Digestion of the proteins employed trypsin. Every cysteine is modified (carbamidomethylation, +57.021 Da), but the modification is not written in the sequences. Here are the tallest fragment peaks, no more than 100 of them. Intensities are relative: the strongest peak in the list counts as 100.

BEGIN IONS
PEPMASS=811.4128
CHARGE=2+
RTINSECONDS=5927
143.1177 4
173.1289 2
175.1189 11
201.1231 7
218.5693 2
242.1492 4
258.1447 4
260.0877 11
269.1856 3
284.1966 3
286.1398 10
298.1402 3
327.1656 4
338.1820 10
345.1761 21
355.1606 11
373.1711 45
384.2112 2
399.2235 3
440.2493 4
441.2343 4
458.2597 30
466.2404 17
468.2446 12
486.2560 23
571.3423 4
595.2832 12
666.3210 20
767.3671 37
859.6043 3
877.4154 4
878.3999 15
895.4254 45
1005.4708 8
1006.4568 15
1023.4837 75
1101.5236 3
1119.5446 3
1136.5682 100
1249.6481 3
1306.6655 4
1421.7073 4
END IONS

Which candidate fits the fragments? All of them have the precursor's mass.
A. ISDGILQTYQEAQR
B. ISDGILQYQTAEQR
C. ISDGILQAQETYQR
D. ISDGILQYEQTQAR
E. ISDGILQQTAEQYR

Answer E: ISDGILQQTAEQYR. Counting the matched b and y ions gives 10 for A, 10 for B, 11 for C, 10 for D and 15 for E.

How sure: very strong
Labelled peaks: 175.1189 (y1), 338.1820 (y2), 466.2404 (y3), 595.2832 (y4), 666.3210 (y5), 767.3671 (y6), 895.4254 (y7), 1023.4837 (y8), 1136.5682 (y9), 1249.6481 (y10), 1306.6655 (y11), 1421.7073 (y12), 201.1231 (b2), 373.1711 (b4), 486.2560 (b5), 877.4154 (y7-H2O), 878.3999 (y7-NH3), 1005.4708 (y8-H2O), 1006.4568 (y8-NH3), 1119.5446 (y9-NH3), 298.1402 (b3-H2O), 355.1606 (b4-H2O), 468.2446 (b5-H2O), 173.1289 (a2), 345.1761 (a4), 458.2597 (a5), 242.1492 (internal LQ), 260.0877 (internal SDG), 284.1966 (internal GIL), 286.1398 (internal DGI), 399.2235 (internal DGIL)